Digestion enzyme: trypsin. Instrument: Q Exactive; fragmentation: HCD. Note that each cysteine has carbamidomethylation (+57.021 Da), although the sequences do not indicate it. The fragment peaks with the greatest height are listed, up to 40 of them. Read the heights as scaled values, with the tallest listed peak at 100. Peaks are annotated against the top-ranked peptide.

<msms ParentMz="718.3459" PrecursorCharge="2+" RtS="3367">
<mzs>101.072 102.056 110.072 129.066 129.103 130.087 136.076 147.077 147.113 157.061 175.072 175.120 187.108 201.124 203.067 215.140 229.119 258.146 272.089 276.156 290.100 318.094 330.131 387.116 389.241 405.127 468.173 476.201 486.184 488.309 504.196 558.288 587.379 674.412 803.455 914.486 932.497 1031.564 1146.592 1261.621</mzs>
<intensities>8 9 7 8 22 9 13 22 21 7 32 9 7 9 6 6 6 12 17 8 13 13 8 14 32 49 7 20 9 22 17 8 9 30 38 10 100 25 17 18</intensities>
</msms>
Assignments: y1 +K (147.113); y2 +E (276.156); y3 +L (389.241); y4 +V (488.309); y5 +V (587.379); y6 +S (674.412); y7 +E (803.455); y8 +E (932.497); y9 +V (1031.564); y10 +D (1146.592); y11 +D (1261.621); b2 +SS (175.072); b3 +D (290.100); b4 +D (405.127); b5 +V (504.196); y1-H2O (129.103); y1-NH3 (130.087); y2-H2O (258.146); y8-H2O (914.486); b2-H2O (157.061); b3-H2O (272.089); b4-H2O (387.116); b5-H2O (486.184); a2 (147.077); a5 (476.201); int SV (187.108); int VE-CO (201.124); int SD (203.067); int VE (229.119); int SDD (318.094); int DDV (330.131); imm E (102.056)
Peptide call: SSDDVEESVVLEK
Confidence in the match: near certain
Elemental formula: C59H98N14O27
Theoretical neutral mass: 1434.6726 Da
Intensity explained: 91%
Bond coverage: 11 of 12